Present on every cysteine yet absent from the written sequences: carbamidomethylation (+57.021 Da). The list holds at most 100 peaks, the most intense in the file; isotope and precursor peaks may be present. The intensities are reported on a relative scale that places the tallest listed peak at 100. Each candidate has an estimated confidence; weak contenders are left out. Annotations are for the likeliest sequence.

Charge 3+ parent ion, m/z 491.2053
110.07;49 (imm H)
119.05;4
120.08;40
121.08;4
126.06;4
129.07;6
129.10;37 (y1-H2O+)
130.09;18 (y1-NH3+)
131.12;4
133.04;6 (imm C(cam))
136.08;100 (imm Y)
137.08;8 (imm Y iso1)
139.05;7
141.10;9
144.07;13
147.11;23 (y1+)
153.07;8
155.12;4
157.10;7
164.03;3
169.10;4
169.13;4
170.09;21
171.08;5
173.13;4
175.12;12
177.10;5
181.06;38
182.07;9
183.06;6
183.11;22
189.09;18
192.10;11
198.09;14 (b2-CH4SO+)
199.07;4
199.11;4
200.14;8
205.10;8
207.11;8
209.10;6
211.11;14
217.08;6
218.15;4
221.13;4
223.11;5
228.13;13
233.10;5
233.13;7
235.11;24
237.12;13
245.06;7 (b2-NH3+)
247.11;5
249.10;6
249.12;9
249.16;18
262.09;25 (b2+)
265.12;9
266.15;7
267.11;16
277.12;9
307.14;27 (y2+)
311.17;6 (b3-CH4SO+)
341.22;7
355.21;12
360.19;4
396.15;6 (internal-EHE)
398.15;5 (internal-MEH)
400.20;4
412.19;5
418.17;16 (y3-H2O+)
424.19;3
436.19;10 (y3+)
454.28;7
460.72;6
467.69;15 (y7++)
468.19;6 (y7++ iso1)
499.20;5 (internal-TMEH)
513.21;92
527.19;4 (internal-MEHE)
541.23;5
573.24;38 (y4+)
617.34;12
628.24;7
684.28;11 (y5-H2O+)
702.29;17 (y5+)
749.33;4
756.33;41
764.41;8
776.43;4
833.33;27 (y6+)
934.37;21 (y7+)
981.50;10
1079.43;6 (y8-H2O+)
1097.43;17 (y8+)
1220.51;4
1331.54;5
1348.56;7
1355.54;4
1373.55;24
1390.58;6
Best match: NM[+15.9949]LYTMEHECK (0.99)
Mods: oxidation on M2
Calculated monoisotopic mass: 1470.5942 Da
Precursor error: -0.1 ppm
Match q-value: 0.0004
Measured neutral mass: 1470.594 Da
Order not fixed by the main ion series: N1-M2

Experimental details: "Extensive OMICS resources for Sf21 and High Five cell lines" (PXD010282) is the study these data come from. The study covers Spodoptera frugiperda and Trichoplusia ni. Sample conditions: strain: Sf21; material: cells; extract: tryptic peptides, high pH reversed-phase prefractionated; method: MaxQuant Andromeda peak list, HCD FTMS. Cleavage enzyme: trypsin. The peak lists were processed by MaxQuant, which moves fragments of known charge to their 1+ m/z.